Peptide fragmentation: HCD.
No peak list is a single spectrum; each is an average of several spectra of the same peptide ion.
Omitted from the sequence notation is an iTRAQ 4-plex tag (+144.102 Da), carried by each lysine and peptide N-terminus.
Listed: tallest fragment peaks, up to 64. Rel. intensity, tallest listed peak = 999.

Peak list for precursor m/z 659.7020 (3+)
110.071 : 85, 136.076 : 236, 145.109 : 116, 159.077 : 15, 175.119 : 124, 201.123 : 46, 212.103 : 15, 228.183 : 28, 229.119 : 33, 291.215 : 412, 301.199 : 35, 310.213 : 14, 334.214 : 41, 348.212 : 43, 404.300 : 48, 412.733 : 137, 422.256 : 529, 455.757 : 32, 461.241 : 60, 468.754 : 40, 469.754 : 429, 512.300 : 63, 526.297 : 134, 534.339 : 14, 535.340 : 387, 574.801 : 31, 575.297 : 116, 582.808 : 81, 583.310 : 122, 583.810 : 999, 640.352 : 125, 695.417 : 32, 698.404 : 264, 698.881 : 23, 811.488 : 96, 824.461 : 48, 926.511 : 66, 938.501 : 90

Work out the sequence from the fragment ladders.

Taking the precursor at m/z 659.7020 with its charge of 3+, we get a neutral mass of 1976.084 Da.

y series, reading in from the C-terminus, initial value water plus a proton (19.018):
y1 291.215: +272.197 = K(+144.10)
y2 422.256: +131.041 = M
y3 535.340: +113.084 = L/I
y4 698.404: +163.064 = Y
y5 811.488: +113.084 = L/I
y6 926.511: +115.023 = D
MH+ minus the last y ion: 1050.58 = an open gap

In the b series, reading runs from the N-terminus and begins at a proton (1.007):
b? 695.417: +694.410 = an open gap
b? 824.461: +129.044 = E
b? 938.501: +114.040 = N

Across the two ladders, b 938.501 to the complement of y 926.511: 113.09 = L/I

These steps get as far as {694.410}ENLDLYLMK, leaving the gaps open. Leu and Ile weigh the same, so both are written L.

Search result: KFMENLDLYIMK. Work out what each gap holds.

Gap 694.410 -> [iTRAQ4plex]-K[iTRAQ4plex]FM (694.408)
Whole peptide: calculated 1976.084 Da, measured 1976.084.

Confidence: 0.99
Fragment matches: 136.076 is imm. Y, 145.109 is whole tag, 201.123 is internal LD-28, 229.119 is internal LD, 291.215 is y_1, 348.212 is b_3(2+), 412.733 is b_4(2+), 422.256 is y_2, 461.241 is b_5-17(2+), 469.754 is b_5(2+), 526.297 is b_6(2+), 535.340 is y_3, 574.801 is b_7-18(2+), 575.297 is b_7-17(2+), 583.810 is b_7(2+), 640.352 is b_8(2+), 695.417 is b_3, 698.404 is y_4, 811.488 is y_5, 824.461 is b_4, 926.511 is y_6, 938.501 is b_5